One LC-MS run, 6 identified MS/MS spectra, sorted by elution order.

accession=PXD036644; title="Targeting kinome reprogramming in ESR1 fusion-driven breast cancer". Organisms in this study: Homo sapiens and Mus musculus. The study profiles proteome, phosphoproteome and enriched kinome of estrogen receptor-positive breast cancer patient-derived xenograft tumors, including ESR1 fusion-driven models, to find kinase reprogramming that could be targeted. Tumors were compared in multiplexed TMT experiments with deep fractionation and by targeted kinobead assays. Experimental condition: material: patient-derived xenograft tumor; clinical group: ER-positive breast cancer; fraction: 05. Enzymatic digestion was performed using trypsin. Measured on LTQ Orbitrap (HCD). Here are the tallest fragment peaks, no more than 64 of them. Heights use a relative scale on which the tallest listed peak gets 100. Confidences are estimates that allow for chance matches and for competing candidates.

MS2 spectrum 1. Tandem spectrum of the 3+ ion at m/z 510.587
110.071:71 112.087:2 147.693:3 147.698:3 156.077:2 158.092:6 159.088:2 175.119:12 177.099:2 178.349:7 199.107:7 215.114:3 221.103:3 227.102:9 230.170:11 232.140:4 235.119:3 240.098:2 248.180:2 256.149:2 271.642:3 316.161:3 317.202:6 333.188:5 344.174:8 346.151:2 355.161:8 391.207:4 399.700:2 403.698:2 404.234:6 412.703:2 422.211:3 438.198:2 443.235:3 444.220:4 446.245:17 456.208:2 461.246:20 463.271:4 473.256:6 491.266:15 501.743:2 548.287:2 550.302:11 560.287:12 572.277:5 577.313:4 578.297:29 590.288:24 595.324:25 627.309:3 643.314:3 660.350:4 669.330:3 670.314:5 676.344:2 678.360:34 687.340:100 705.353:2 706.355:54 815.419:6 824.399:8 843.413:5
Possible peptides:
  [TMT6plex]-SSSSQHPEQTGR (near certain, 99%)
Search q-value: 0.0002 | Source protein: Protein PRRC2B (PRRC2B, Q5JSZ5) | Location: 924-935 | Precursor neutral mass: 1528.739 Da
Ion assignments: 175.119 y1 +R; 232.140 y2 +G; 333.188 y3 +T; 461.246 y4 +Q; 590.288 y5 +E; 687.340 y6 +P; 344.174 y6(2+); 824.399 y7 +H; 412.703 y7(2+); 317.202 b1 +[TMT6plex]-S; 404.234 b2 +S; 491.266 b3 +S; 578.297 b4 +S; 706.355 b5 +Q; 843.413 b6 +H; 422.211 b6(2+); 158.092 y1-NH3; 215.114 y2-NH3; 316.161 y3-NH3; 443.235 y4-H2O; 444.220 y4-NH3; 572.277 y5-H2O; 669.330 y6-H2O; 670.314 y6-NH3; 403.698 y7-H2O(2+); 473.256 b3-H2O; 560.287 b4-H2O; 463.271 a3; 550.302 a4; 678.360 a5; 815.419 a6; 199.107 internal PE-CO; 227.102 internal PE; 235.119 internal HP; 355.161 internal PEQ; 456.208 internal PEQT; 110.071 immonium H; 112.087 immonium R-NH3; 230.170 tag ion

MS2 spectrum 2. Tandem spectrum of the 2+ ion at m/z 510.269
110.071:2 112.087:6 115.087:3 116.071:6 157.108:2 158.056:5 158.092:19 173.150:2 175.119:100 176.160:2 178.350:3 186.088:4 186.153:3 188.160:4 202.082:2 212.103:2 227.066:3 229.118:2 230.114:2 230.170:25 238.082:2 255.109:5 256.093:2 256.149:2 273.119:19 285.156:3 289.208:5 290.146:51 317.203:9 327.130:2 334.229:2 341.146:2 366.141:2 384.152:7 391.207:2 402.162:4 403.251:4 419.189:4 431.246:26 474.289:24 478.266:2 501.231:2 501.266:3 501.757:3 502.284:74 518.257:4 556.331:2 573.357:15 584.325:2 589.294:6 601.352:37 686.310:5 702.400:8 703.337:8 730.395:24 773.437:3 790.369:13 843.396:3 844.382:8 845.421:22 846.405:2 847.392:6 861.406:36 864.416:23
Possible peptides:
  [TMT6plex]-SNAVEDR (near certain, 99%)
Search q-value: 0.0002 | Precursor neutral mass: 1018.523 Da
Ion assignments: 175.119 y1 +R; 290.146 y2 +D; 419.189 y3 +E; 518.257 y4 +V; 589.294 y5 +A; 703.337 y6 +N; 317.203 b1 +[TMT6plex]-S; 431.246 b2 +N; 502.284 b3 +A; 601.352 b4 +V; 730.395 b5 +E; 845.421 b6 +D; 157.108 y1-H2O; 158.092 y1-NH3; 273.119 y2-NH3; 402.162 y3-NH3; 501.231 y4-NH3; 686.310 y6-NH3; 584.325 b4-NH3; 289.208 a1; 403.251 a2; 474.289 a3; 573.357 a4; 702.400 a5; 501.266 p-H2O(2+); 501.757 p-NH3(2+); 186.088 internal NA; 229.118 internal VE; 285.156 internal NAV; 112.087 immonium R-NH3; 230.170 tag ion

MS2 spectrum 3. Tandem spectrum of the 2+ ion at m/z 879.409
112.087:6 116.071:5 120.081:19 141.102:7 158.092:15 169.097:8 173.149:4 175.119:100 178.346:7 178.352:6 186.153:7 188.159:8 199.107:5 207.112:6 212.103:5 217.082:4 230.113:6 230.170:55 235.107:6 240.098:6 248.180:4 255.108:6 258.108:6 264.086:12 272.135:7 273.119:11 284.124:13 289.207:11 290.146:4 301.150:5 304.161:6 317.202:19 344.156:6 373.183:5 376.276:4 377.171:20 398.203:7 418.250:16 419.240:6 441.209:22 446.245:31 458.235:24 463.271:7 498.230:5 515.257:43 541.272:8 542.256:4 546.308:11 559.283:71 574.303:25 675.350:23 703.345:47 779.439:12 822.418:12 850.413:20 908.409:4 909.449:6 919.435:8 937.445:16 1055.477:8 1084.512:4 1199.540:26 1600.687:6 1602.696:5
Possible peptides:
  [TMT6plex]-SEQEFSFDTPADR (near certain, 99%)
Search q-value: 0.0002 | Source protein: Protein SCAF11 (SCAF11, Q99590) | Location: 1127-1139 | Precursor neutral mass: 1756.803 Da
Ion assignments: 175.119 y1 +R; 290.146 y2 +D; 458.235 y4 +PA; 559.283 y5 +T; 908.409 y8 +SFD; 1055.477 y9 +F; 317.202 b1 +[TMT6plex]-S; 446.245 b2 +E; 574.303 b3 +Q; 703.345 b4 +E; 850.413 b5 +F; 937.445 b6 +S; 1084.512 b7 +F; 1199.540 b8 +D; 158.092 y1-NH3; 272.135 y2-H2O; 273.119 y2-NH3; 344.156 y3-NH3; 441.209 y4-NH3; 541.272 y5-H2O; 542.256 y5-NH3; 919.435 b6-H2O; 289.207 a1; 418.250 a2; 546.308 a3; 675.350 a4; 822.418 a5; 909.449 a6; 141.102 internal PA-CO; 169.097 internal PA; 199.107 internal TP; 207.112 internal FS-CO; 217.082 internal DT; 230.113 internal EQ-CO; 235.107 internal FS; 240.098 internal EQ-H2O; 258.108 internal EQ; 284.124 internal PAD; 112.087 immonium R-NH3; 120.081 immonium F; 230.170 tag ion

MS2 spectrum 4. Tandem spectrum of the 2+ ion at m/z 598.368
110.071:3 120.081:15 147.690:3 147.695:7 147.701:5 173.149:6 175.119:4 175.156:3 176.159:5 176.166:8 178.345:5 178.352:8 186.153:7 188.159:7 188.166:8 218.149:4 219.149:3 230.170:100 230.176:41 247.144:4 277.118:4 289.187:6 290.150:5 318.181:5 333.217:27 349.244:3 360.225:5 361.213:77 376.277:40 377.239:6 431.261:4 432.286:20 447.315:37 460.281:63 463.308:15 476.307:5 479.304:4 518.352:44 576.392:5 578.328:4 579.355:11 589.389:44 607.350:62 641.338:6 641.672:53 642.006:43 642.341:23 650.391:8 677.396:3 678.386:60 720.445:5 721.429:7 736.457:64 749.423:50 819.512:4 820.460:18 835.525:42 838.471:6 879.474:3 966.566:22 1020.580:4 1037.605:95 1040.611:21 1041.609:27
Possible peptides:
  [TMT6plex]-MVFAAAK[TMT6plex] (near certain, 99%)
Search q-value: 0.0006 | Source protein: E3 ubiquitin-protein ligase RNF213 (RNF213, Q63HN8) | Location: 2962-2968 | Precursor neutral mass: 1194.721 Da
Ion assignments: 376.277 y1 +K[TMT6plex]; 447.315 y2 +A; 518.352 y3 +A; 589.389 y4 +A; 736.457 y5 +F; 835.525 y6 +V; 361.213 b1 +[TMT6plex]-M; 460.281 b2 +V; 607.350 b3 +F; 678.386 b4 +A; 749.423 b5 +A; 820.460 b6 +A; 333.217 a1; 432.286 a2; 579.355 a3; 650.391 a4; 721.429 a5; 219.149 internal VF-CO; 247.144 internal VF; 290.150 internal FAA; 318.181 internal VFA; 120.081 immonium F; 230.170 tag ion

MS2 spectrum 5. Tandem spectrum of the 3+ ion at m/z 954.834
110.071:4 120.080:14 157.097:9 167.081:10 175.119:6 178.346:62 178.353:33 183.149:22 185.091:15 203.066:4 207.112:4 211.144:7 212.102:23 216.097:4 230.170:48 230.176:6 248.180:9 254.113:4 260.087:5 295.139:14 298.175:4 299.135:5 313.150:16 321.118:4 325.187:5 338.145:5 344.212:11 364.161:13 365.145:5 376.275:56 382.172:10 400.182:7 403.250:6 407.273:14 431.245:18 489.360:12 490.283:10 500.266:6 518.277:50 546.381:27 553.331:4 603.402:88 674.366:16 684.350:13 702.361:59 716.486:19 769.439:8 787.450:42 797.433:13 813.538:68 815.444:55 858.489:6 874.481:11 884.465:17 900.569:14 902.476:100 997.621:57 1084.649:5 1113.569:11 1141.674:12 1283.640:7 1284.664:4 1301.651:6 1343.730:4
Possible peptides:
  [TMT6plex]-NSSPSISPNTSFASDGSPSPLGGIK[TMT6plex] (near certain, 99%)
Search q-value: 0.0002 | Source protein: 5'-3' exoribonuclease 2 (Xrn2, Q9DBR1) | Location: 469-493 | Precursor neutral mass: 2861.480 Da
Ion assignments: 376.275 y1 +K[TMT6plex]; 489.360 y2 +I; 546.381 y3 +G; 603.402 y4 +G; 716.486 y5 +L; 813.538 y6 +P; 407.273 y6(2+); 900.569 y7 +S; 997.621 y8 +P; 1084.649 y9 +S; 1141.674 y10 +G; 1343.730 y12 +SD; 344.212 b1 +[TMT6plex]-N; 431.245 b2 +S; 518.277 b3 +S; 702.361 b5 +PS; 815.444 b6 +I; 902.476 b7 +S; 1113.569 b9 +PN; 1301.651 b11 +TS; 500.266 b3-H2O; 684.350 b5-H2O; 797.433 b6-H2O; 884.465 b7-H2O; 1283.640 b11-H2O; 403.250 a2; 490.283 a3; 674.366 a5; 787.450 a6; 874.481 a7; 157.097 internal SP-CO; 167.081 internal SP-H2O; 183.149 internal PL-CO; 185.091 internal SP; 203.066 internal SD; 211.144 internal PL; 212.102 internal PN; 216.097 internal NT; 260.087 internal SDG; 295.139 internal PNT-H2O; 298.175 internal PSI; 299.135 internal SPN; 313.150 internal PNT; 325.187 internal PLGG; 400.182 internal SPNT; 120.080 immonium F; 230.170 tag ion

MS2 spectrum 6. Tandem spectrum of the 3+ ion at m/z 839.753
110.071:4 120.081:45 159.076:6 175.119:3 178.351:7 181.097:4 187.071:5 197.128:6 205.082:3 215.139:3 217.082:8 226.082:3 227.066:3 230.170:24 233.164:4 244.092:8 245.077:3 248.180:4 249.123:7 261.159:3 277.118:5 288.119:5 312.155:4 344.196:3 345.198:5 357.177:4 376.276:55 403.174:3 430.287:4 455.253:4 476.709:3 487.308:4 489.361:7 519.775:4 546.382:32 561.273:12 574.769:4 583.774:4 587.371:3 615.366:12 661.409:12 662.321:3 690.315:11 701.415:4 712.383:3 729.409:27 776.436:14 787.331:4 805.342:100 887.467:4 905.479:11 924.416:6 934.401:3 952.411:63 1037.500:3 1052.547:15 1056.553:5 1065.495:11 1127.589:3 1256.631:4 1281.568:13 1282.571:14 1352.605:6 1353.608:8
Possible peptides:
  [TMT6plex]-DSEEDFLTDAIFEDDGIK[TMT6plex] (very likely, 90%)
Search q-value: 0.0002 | Source protein: Caspase-1 (Casp1, P29452) | Location: 300-317 | Precursor neutral mass: 2516.237 Da
Ion assignments: 376.276 y1 +K[TMT6plex]; 489.361 y2 +I; 546.382 y3 +G; 661.409 y4 +D; 776.436 y5 +D; 905.479 y6 +E; 1052.547 y7 +F; 345.198 b1 +[TMT6plex]-D; 561.273 b3 +SE; 690.315 b4 +E; 805.342 b5 +D; 952.411 b6 +F; 1065.495 b7 +L; 1281.568 b9 +TD; 1352.605 b10 +A; 887.467 y6-H2O; 787.331 b5-H2O; 934.401 b6-H2O; 662.321 a4; 924.416 a6; 1037.500 a7; 159.076 internal DA-CO; 187.071 internal DA; 197.128 internal LT-H2O; 215.139 internal LT; 217.082 internal SE; 227.066 internal ED-H2O; 233.164 internal FL-CO; 245.077 internal ED; 249.123 internal FE-CO; 261.159 internal FL; 277.118 internal FE; 288.119 internal TDA; 120.081 immonium F; 230.170 tag ion; 1282.571 b9 13C; 1353.608 b10 13C